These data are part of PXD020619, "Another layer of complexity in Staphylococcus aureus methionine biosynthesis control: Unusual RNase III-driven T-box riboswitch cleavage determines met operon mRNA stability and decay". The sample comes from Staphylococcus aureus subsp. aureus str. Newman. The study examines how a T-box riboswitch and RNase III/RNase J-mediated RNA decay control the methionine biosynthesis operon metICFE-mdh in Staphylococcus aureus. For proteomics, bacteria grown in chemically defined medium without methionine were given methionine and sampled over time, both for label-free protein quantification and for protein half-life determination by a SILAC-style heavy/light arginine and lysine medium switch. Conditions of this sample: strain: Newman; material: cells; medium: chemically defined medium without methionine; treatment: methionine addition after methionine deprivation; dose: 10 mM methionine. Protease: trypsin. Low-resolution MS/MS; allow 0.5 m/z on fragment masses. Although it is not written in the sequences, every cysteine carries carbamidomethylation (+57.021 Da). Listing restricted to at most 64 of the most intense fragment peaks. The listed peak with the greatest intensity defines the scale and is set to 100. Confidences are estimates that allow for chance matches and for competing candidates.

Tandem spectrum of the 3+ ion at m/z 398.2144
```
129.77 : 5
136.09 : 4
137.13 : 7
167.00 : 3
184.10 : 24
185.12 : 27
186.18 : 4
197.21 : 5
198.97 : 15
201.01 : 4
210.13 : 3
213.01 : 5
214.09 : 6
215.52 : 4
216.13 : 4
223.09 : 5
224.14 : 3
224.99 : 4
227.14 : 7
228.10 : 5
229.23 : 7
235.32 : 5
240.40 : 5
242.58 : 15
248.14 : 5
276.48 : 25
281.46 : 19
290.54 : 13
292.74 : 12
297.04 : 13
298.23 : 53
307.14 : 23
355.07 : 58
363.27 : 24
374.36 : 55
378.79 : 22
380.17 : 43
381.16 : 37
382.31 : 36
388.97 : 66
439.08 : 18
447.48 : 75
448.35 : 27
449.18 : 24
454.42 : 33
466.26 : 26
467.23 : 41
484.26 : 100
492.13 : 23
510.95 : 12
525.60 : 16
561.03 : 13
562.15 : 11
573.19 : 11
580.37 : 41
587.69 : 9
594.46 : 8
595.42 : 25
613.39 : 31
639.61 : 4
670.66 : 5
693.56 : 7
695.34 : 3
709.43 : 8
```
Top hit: K[Label:13C(6)15N(2)]NESLEDALR[Label:13C(6)15N(4)]
Reliability: 99%
Molecular formula: C36[13C]12H83N9[15N]6O19; Theoretical neutral mass: 1191.6214 Da; Precursor error: -0.1 ppm; Explained intensity: 37%; Cleavages seen: 6 of 9; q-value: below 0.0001; Protein match: Small ribosomal subunit protein bS21 (rpsU, A6QHB8); Taxon: Staphylococcus aureus; Order not shown by the fragments: K1-E3, D7-A8
Assigned peaks:
```
129.77 : 5 unknown
136.09 : 4 unknown
137.13 : 7 unknown
167.00 : 3 unknown
184.10 : 24 unknown
185.12 : 27 y(1)
186.18 : 4 unknown
197.21 : 5 unknown
198.97 : 15 unknown
201.01 : 4 unknown
210.13 : 3 unknown
213.01 : 5 unknown
214.09 : 6 unknown
215.52 : 4 unknown
216.13 : 4 unknown
223.09 : 5 a(2)
224.14 : 3 unknown
224.99 : 4 unknown
227.14 : 7 unknown
228.10 : 5 unknown
229.23 : 7 unknown
235.32 : 5 unknown
240.40 : 5 unknown
242.58 : 15 unknown
248.14 : 5 unknown
276.48 : 25 unknown
281.46 : 19 unknown
290.54 : 13 b(5)^2
292.74 : 12 unknown
297.04 : 13 unknown
298.23 : 53 y(2)
307.14 : 23 y(5)^2
355.07 : 58 b(6)^2
363.27 : 24 unknown
374.36 : 55 unknown
378.79 : 22 unknown
380.17 : 43 b(3)
381.16 : 37 unknown
382.31 : 36 unknown
388.97 : 66 unknown
439.08 : 18 unknown
447.48 : 75 unknown
448.35 : 27 unknown
449.18 : 24 unknown
454.42 : 33 unknown
466.26 : 26 y(4)-H2O
467.23 : 41 b(4)
484.26 : 100 y(4)
492.13 : 23 unknown
510.95 : 12 unknown
525.60 : 16 unknown
561.03 : 13 unknown
562.15 : 11 unknown
573.19 : 11 unknown
580.37 : 41 b(5)
587.69 : 9 unknown
594.46 : 8 unknown
595.42 : 25 unknown
613.39 : 31 y(5)
639.61 : 4 unknown
670.66 : 5 unknown
693.56 : 7 unknown
695.34 : 3 unknown
709.43 : 8 b(6)
```